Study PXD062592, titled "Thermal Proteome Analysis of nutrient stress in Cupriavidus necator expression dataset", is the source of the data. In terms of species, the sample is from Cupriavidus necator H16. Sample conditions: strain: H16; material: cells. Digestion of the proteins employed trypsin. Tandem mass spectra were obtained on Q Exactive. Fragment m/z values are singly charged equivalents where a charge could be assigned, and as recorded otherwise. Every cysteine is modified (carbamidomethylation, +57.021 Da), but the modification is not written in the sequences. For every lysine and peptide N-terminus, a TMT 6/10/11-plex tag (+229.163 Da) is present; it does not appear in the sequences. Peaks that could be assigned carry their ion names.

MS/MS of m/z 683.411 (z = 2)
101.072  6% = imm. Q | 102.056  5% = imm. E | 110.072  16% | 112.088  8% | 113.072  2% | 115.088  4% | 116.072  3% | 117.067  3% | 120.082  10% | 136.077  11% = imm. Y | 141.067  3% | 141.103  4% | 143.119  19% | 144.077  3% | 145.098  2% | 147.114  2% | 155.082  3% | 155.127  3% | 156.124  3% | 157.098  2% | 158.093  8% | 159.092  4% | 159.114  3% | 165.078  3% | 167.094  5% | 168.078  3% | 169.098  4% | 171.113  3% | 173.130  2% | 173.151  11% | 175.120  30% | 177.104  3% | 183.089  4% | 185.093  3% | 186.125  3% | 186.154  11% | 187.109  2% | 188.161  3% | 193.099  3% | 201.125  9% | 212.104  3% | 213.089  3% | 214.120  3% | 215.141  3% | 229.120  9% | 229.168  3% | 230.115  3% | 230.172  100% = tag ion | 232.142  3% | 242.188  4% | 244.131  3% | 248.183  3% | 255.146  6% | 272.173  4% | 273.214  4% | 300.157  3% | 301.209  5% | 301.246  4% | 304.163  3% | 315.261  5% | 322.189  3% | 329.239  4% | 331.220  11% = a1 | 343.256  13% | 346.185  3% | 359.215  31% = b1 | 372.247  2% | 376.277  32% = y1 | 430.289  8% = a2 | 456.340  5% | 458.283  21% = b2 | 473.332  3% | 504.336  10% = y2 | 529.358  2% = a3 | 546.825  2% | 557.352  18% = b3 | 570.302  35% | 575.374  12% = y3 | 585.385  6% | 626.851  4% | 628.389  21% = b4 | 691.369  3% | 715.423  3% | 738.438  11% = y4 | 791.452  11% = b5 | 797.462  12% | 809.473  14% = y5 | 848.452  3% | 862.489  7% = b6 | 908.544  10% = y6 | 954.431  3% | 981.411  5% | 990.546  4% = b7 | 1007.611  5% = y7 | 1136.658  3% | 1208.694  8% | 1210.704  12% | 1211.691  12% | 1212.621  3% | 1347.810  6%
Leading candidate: EVVAYAQK - almost certain
PTMs: only the fixed ones
Molecular formula: C57[13C]8H106N12[15N]2O17
Calculated mass: 1364.8069 Da
Protein match: Probable extra-cytoplasmic solute receptor (H16_A0144, Q0KFC5)
Species: Cupriavidus necator